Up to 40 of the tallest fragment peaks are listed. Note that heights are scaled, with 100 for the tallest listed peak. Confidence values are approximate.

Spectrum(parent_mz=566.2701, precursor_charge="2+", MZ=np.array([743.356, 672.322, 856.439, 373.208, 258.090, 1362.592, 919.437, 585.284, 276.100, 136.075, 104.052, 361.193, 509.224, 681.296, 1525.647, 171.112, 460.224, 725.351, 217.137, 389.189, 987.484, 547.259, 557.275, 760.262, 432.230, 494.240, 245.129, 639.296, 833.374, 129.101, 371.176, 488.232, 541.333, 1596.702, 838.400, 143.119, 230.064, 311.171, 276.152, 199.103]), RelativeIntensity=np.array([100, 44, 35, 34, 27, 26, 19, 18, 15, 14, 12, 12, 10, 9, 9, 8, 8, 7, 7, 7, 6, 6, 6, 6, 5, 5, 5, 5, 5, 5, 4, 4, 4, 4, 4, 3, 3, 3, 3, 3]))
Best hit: GSMIASPDPEK
Confidence in the match: almost certain
Mods: none | Chemical formula: C47H78N12O18S | Error: -1.9 ppm | Share of listed intensity explained: 74%
What each peak is:
276.152  y2
373.208  y3
488.232  y4
585.284  y5
672.322  y6
743.356  y7
856.439  y8
987.484  y9
494.240  y9^2+
276.100  b3
389.189  b4
460.224  b5
547.259  b6
129.101  y1-H2O
725.351  y7-H2O
258.090  b3-H2O
371.176  b4-H2O
361.193  a4
432.230  a5
557.275  precursor-H2O^2+
217.137  internal MI-CO
245.129  internal MI
104.052  immonium M

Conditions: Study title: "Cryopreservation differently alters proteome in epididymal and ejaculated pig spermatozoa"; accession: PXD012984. Species: Sus scrofa domesticus. Sperm pellets extracted in urea/thiourea/CHAPS buffer, cleaned by 1D SDS-PAGE, in-gel trypsin digestion; nanoLC C18 180 min gradient on TripleTOF 5600, data-dependent acquisition for the spectral library and SWATH for quantification. Proteolytic enzyme: trypsin. Measured on TripleTOF 5600.